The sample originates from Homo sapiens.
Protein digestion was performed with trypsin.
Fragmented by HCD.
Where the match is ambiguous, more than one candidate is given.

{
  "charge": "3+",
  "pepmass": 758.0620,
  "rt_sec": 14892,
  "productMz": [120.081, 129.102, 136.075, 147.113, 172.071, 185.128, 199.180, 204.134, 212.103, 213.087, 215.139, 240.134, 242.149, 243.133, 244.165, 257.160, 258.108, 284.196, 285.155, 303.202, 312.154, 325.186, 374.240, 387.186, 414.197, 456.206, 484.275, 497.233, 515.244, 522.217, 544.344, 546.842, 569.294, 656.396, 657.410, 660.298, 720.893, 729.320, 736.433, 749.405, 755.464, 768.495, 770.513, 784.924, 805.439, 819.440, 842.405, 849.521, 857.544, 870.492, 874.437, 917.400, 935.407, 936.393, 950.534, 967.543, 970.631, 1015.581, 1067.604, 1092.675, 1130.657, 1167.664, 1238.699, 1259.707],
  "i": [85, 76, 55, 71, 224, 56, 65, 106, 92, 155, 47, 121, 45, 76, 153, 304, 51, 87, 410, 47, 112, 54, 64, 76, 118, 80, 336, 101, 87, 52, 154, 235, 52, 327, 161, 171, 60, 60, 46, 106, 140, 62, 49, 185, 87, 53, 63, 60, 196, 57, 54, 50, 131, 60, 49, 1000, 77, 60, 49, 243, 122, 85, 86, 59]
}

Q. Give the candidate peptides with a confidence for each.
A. (+43.01)-GAIETYQEVASLPDVPADLLK, 0.99

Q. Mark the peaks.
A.
y1-H2O+	129.102
immonium Y	136.075
y1+	147.113
b2+	172.071
int. AI	185.128
int. PD	213.087
int. IE-CO	215.139
int. IE	243.133
a3+	257.160
int. QE	258.108
b3+	285.155
int. PDV	312.154
int. EVAS	387.186
b4+	414.197
y9++	484.275
b5-H2O+	497.233
b5+	515.244
int. ETYQ	522.217
y6+	656.396
b6-H2O+	660.298
y7+	755.464
y8+	870.492
b8-H2O+	917.400
b8+	935.407
y9+	967.543
y11+	1167.664
y12+	1238.699